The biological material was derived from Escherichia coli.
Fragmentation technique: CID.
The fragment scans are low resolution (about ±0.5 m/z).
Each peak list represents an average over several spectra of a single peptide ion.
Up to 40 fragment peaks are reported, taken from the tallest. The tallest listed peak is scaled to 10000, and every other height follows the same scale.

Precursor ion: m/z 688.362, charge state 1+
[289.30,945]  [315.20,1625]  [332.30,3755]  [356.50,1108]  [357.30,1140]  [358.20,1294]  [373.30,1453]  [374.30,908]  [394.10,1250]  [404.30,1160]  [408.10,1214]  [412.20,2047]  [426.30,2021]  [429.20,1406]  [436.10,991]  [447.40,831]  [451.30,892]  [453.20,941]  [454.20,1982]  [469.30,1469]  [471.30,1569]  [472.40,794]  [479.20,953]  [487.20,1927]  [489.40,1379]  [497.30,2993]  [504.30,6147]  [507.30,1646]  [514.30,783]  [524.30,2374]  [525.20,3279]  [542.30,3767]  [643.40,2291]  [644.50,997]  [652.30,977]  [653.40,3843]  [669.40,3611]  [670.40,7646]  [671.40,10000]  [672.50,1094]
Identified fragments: [(332.30, "y3 +NAK"), (447.40, "y4 +D"), (504.30, "y5 +G"), (357.30, "b4"), (471.30, "b5 +N"), (542.30, "b6 +A"), (429.20, "y4-H2O"), (453.20, "b5-H2O"), (524.30, "b6-H2O"), (514.30, "a6"), (670.40, "prec-H2O"), (671.40, "prec-NH3")]
Peptide: AIGDNAK - 99%
PTMs: none | Formula: C28H49N9O11 | Share of listed intensity explained: 47% | Source protein: Elongation factor P (efp, P0A6N4) | Position in protein: 99-105 | Order not shown by the fragments: A1-I2